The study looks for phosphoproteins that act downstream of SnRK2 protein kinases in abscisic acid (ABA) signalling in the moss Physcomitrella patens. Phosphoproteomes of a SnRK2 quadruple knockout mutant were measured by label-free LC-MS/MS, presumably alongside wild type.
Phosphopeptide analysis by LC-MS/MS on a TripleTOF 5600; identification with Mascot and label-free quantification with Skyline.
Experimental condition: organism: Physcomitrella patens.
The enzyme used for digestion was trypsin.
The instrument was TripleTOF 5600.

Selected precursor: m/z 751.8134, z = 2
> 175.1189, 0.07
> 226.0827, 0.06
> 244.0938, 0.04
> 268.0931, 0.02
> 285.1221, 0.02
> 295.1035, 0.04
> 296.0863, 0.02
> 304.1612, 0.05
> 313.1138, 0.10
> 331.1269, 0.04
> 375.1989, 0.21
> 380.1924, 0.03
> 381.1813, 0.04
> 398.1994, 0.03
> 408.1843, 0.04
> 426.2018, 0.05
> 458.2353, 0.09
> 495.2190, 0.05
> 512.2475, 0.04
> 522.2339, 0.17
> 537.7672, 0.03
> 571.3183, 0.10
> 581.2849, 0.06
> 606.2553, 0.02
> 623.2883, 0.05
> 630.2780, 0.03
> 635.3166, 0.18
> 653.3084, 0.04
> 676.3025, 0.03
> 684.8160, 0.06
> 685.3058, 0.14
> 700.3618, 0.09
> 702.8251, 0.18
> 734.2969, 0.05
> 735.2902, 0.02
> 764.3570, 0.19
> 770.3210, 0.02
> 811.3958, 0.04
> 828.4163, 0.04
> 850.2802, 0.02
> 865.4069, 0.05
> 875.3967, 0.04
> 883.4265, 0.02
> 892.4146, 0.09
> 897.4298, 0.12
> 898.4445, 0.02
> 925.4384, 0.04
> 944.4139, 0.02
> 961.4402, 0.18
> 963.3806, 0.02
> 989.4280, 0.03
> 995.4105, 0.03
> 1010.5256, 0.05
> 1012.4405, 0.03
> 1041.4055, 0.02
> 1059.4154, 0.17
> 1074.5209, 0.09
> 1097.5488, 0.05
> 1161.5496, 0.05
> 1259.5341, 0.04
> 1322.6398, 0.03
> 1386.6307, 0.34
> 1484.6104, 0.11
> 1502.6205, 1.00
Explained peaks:
175.12 → y(1)
304.16 → y(2)
375.20 → y(3)
522.23 → y(4)
635.32 → y(5)
764.36 → y(6)
892.41 → y(7)
1059.42 → y(8)
1259.53 → y(10)
630.28 → y(10)(2+)
244.09 → b(2)
331.13 → b(3)
458.24 → y(4)-CH4SO
571.32 → y(5)-CH4SO
700.36 → y(6)-CH4SO
828.42 → y(7)-CH4SO
875.40 → y(7)-NH3
961.44 → y(8)-H3PO4
1041.41 → y(8)-H2O
1074.52 → y(9)-H3PO4
537.77 → y(9)-H3PO4(2+)
1161.55 → y(10)-H3PO4
581.28 → y(10)-H3PO4(2+)
226.08 → b(2)-H2O
313.11 → b(3)-H2O
426.20 → b(4)-H2O
770.32 → b(7)-H3PO4
883.43 → b(8)-H3PO4
963.38 → b(8)-H2O
702.83 → precursor-H3PO4(2+)
1502.62 → precursor
ID: ENSLS(ph)QELM(ox)AER
Certainty: 99%
Theoretical neutral mass: 1501.6120 Da
Precursor mass error: +0.2 ppm
Explained intensity: 67%
Cleavages seen: 10 of 11
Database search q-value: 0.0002
Observed mass: 1501.612 Da
Order taken from the database: E1-N2